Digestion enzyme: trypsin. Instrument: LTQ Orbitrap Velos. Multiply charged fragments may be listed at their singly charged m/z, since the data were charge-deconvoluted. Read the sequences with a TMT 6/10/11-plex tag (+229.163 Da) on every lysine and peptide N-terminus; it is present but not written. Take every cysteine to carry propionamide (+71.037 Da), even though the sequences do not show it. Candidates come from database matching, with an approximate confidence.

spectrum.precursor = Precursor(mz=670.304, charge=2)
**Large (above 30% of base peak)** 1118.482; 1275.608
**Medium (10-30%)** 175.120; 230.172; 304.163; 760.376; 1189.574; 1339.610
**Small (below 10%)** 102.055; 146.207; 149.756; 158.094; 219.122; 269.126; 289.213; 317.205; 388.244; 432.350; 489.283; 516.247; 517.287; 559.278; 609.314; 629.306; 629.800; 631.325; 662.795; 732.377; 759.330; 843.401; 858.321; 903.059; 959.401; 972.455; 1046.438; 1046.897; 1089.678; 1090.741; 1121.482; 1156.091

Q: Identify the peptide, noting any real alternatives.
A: {"SAEGGEM(+15.99)EER": "99%"}

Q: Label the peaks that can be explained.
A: 175.12 [y(1)+]; 304.16 [y(2)+]; 317.21 [b(1)+]; 388.24 [b(2)+]; 517.29 [b(3)+]; 631.33 [b(5)+]; 760.38 [b(6)+]; 158.09 [y(1)-NH3+]; 516.25 [y(4)-CH4SO+]; 759.33 [y(7)-CH4SO+]; 972.46 [b(8)-CH4SO+]; 289.21 [a(1)+]; 732.38 [a(6)+]; 1339.61 [precursor+]; 102.06 [immonium E]; 230.17 [tag ion]

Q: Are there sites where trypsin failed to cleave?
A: Count: 0.

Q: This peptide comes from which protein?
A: Calcium-transporting ATPase (Atp2b3, Q0VF55), residues 336 to 345.

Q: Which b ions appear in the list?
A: b1, b2, b3, b5 and b6.

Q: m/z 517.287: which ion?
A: m/z 517.287 is identified as b(3)+, representing the first 3 residues (SAE), charge 1+.